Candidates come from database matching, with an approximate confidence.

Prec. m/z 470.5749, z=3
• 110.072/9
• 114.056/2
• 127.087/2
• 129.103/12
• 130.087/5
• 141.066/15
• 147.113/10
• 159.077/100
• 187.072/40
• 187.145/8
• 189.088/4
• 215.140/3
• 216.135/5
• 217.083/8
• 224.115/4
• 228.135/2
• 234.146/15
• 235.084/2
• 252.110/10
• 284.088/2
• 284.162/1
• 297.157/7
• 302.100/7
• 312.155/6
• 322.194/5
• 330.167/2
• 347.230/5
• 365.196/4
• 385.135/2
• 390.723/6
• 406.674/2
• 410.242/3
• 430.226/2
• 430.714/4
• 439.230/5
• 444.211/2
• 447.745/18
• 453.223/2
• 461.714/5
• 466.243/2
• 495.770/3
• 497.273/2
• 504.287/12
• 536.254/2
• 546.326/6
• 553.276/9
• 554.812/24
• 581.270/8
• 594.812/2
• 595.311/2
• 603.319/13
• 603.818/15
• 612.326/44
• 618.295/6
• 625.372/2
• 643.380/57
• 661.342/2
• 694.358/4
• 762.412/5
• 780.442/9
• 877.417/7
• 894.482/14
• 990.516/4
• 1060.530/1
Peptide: DADTINHPAQLSK, probability 99%
Modifications: none; Chemical formula: C59H96N18O22; Monoisotopic mass: 1408.6947 Da; Mass error: +5.8 ppm; Backbone bonds with an ion: 10 of 12; Order taken from the database: D1-A2, A9-Q10
Identified fragments: [(147.113, "y1"), (234.146, "y2"), (347.230, "y3"), (546.326, "y5"), (643.380, "y6"), (322.194, "y6++"), (780.442, "y7"), (390.723, "y7++"), (894.482, "y8"), (447.745, "y8++"), (504.287, "y9++"), (554.812, "y10++"), (612.326, "y11++"), (187.072, "b2"), (302.100, "b3"), (129.103, "y1-H2O"), (130.087, "y1-NH3"), (216.135, "y2-H2O"), (625.372, "y6-H2O"), (439.230, "y8-NH3++"), (495.770, "y9-NH3++"), (603.319, "y11-H2O++"), (284.088, "b3-H2O"), (385.135, "b4-H2O"), (159.077, "a2"), (187.145, "TI-CO internal"), (189.088, "DT-CO internal"), (215.140, "TI internal"), (217.083, "DT internal"), (224.115, "NH-CO internal"), (228.135, "IN internal"), (252.110, "NH internal"), (297.157, "PAQ internal"), (312.155, "DTI-H2O internal"), (330.167, "DTI internal"), (365.196, "INH internal"), (410.242, "PAQL internal"), (444.211, "DTIN internal"), (466.243, "TINH internal"), (497.273, "PAQLS internal"), (110.072, "immonium H"), (603.818, "y11-H2O++ 13C")]

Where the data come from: Derived from Homo sapiens. The data were collected using HCD fragmentation.